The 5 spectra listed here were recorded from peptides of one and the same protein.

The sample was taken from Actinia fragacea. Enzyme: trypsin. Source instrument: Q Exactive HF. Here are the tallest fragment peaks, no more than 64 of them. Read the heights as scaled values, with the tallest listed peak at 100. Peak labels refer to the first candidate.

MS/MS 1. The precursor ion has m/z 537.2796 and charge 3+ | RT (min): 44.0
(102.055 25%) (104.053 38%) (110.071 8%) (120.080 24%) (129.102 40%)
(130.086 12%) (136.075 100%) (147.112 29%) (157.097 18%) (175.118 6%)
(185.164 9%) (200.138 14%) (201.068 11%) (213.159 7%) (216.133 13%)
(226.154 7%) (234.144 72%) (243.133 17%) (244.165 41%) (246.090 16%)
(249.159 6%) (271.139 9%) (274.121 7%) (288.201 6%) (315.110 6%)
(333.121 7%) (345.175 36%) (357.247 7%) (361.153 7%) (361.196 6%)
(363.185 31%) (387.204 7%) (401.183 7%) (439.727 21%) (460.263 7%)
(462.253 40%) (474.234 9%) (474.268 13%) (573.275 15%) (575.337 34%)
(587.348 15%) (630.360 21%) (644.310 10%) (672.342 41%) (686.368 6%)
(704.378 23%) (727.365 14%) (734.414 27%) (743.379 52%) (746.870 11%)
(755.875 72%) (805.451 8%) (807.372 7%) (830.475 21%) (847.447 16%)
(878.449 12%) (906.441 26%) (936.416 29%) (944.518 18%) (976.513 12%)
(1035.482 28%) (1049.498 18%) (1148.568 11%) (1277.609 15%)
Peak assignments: {"y1 +K": 147.112, "y2 +S": 234.144, "y3 +E": 363.185, "y4 +V": 462.253, "y5 +I": 575.337, "y6 +E": 704.378, "y12(2+)": 727.365, "y13(2+) +G": 755.875, "b2 +VG": 157.097, "b4 +FR": 460.263, "b6 +PD": 672.342, "b7 +A": 743.379, "b8 +Y": 906.441, "b9 +E": 1035.482, "b10 +I": 1148.568, "y1-NH3": 130.086, "y2-H2O": 216.133, "y3-H2O": 345.175, "y6-H2O": 686.368, "y13-H2O(2+)": 746.870, "a2": 129.102, "a8": 878.449, "internal-IV-CO": 185.164, "internal-IV": 213.159, "internal-EI": 243.133, "internal-GFR": 361.196, "imm. E": 102.055, "imm. F": 120.080, "imm. Y": 136.075}
Best candidate: VGFRPDAYEIVESK - almost certain, 99%

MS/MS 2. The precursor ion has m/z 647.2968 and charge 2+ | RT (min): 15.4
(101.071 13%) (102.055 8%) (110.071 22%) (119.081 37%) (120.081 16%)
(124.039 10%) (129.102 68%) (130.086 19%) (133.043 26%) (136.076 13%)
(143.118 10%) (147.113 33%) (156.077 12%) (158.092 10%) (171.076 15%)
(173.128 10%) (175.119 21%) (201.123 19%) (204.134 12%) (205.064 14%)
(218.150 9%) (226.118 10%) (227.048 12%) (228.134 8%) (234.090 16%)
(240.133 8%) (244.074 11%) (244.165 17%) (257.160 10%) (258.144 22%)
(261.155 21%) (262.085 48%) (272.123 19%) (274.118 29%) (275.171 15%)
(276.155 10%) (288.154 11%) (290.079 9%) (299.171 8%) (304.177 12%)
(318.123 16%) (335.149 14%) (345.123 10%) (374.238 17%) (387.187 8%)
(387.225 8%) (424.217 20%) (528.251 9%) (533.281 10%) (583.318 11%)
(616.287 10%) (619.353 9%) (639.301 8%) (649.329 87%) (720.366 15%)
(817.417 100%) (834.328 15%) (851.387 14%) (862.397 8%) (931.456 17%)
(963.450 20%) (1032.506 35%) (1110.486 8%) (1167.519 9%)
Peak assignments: {"y1 +K": 147.113, "y2 +G": 204.134, "y3 +G": 261.155, "y4 +Y": 424.217, "y6 +PQ": 649.329, "y7 +A": 720.366, "y8 +P": 817.417, "y9 +N": 931.456, "y10 +T": 1032.506, "b2 +TC(+57.02)": 262.085, "y1-H2O": 129.102, "y1-NH3": 130.086, "b2-H2O": 244.074, "b3-H2O": 345.123, "a2": 234.090, "imm. Q": 101.071, "imm. C(cam)": 133.043, "imm. Y": 136.076}
Best candidate: TC(+57.02)TNPAPQYGGK - almost certain, 99%

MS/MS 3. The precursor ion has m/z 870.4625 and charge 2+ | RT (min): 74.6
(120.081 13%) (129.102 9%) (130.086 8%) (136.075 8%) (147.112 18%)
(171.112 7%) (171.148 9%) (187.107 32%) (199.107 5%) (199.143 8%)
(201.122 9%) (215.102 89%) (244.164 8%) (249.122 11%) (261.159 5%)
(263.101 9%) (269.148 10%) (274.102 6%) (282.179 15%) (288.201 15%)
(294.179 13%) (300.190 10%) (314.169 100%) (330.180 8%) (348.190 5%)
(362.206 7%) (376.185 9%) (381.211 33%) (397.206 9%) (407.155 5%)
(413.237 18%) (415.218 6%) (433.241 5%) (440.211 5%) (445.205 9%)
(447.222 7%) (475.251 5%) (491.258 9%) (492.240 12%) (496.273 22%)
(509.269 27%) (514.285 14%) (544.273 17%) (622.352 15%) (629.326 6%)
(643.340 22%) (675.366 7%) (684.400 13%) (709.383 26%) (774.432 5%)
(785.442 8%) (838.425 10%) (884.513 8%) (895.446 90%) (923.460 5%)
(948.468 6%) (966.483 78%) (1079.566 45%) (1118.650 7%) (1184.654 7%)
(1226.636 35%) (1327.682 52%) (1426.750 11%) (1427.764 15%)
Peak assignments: {"y1 +K": 147.112, "y2 +F": 294.179, "y3 +S": 381.211, "y4 +Q": 509.269, "y5 +I": 622.352, "y6 +S": 709.383, "y7 +E": 838.425, "y8 +G": 895.446, "y9 +A": 966.483, "y10 +L": 1079.566, "y11 +F": 1226.636, "y12 +T": 1327.682, "y13 +V": 1426.750, "b2 +DV": 215.102, "b3 +V": 314.169, "b4 +V": 413.237, "b5 +T": 514.285, "b7 +FL": 774.432, "y1-H2O": 129.102, "y1-NH3": 130.086, "y4-H2O": 491.258, "y4-NH3": 492.240, "y9-H2O": 948.468, "b5-H2O": 496.273, "b6-H2O": 643.340, "a2": 187.107, "internal-VV-CO": 171.148, "internal-VV": 199.143, "internal-VT": 201.122, "internal-TF": 249.122, "internal-FL": 261.159, "internal-GES": 274.102, "internal-VVT-H2O": 282.179, "internal-VVT": 300.190, "internal-VTF-H2O": 330.180, "internal-VTF": 348.190, "internal-TFL": 362.206, "internal-TFLA": 433.241, "imm. F": 120.081, "y13 iso1": 1427.764}
Best candidate: DVVVTFLAGESIQSFK - almost certain, 99%

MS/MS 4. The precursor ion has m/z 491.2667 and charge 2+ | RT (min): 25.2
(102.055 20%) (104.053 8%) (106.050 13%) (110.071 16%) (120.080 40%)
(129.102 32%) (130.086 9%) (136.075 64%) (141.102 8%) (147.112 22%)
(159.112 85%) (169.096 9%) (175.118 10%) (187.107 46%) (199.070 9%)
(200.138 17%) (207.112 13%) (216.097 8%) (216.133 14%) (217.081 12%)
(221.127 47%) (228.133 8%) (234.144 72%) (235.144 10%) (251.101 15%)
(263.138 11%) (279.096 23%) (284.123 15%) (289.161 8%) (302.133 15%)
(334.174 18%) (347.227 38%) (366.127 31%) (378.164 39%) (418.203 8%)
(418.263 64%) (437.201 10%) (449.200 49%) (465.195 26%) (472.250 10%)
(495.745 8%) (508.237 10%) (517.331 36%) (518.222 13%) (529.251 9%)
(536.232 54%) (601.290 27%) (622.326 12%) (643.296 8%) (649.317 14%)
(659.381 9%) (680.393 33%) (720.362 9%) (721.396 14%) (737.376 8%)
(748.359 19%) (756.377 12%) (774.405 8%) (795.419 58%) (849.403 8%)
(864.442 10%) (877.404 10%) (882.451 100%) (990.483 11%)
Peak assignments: {"y1 +K": 147.112, "y2 +S": 234.144, "y3 +I": 347.227, "y4 +A": 418.263, "y5 +V": 517.331, "y6 +Y": 680.393, "y7 +D": 795.419, "y8 +S": 882.451, "b2 +VS": 187.107, "b3 +D": 302.133, "b4 +Y": 465.195, "y1-H2O": 129.102, "y1-NH3": 130.086, "y2-H2O": 216.133, "y8-H2O": 864.442, "b2-H2O": 169.096, "b3-H2O": 284.123, "a2": 159.112, "a4": 437.201, "internal-YV-CO": 235.144, "internal-DY-CO": 251.101, "internal-YV": 263.138, "internal-DY": 279.096, "internal-YVA": 334.174, "internal-SDY": 366.127, "internal-DYV": 378.164, "internal-DYVA": 449.200, "imm. Y": 136.075}
Best candidate: VSDYVAISK - almost certain, 99%

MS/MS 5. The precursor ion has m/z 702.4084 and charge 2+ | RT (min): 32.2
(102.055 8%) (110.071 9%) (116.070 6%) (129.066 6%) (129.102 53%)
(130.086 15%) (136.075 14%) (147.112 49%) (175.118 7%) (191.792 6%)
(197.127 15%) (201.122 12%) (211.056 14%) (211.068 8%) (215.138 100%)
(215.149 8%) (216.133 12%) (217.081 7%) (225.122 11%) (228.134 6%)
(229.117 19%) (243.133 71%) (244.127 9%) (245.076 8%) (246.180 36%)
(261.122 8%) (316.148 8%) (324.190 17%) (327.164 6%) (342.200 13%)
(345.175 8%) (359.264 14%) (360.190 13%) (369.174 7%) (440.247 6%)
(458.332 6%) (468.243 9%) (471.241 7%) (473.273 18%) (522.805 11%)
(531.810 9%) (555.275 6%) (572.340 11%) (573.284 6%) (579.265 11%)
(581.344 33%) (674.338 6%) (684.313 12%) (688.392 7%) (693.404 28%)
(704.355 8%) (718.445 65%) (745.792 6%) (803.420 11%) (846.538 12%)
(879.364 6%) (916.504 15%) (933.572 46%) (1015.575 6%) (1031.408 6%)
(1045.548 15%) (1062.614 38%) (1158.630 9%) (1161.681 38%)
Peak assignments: {"y1 +K": 147.112, "y2 +V": 246.180, "y3 +I": 359.264, "y4 +V": 458.332, "y6 +PY": 718.445, "y7 +K": 846.538, "y8 +S": 933.572, "y9 +E": 1062.614, "y9(2+)": 531.810, "y10 +V": 1161.681, "y10(2+)": 581.344, "b2 +EI": 243.133, "b3 +V": 342.200, "b4 +E": 471.241, "b9": 1045.548, "b10 +I": 1158.630, "y1-H2O": 129.102, "y1-NH3": 130.086, "y9-H2O(2+)": 522.805, "y10-H2O(2+)": 572.340, "b2-H2O": 225.122, "b3-H2O": 324.190, "a1": 102.055, "a2": 215.138, "precursor-H2O(2+)": 693.404, "internal-VE-CO": 201.122, "internal-SK": 216.133, "internal-ES": 217.081, "internal-VE": 229.117, "internal-PY": 261.122, "internal-VES": 316.148, "internal-ESK-H2O": 327.164, "internal-ESK": 345.175, "internal-PYV": 360.190, "internal-PYVI": 473.273, "imm. Y": 136.075}
Best candidate: EIVESKPYVIVK - almost certain, 99%

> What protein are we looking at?
Uncharacterized protein LOC116303960 (LOC116303960, A0A6P8IT64, Actinia tenebrosa).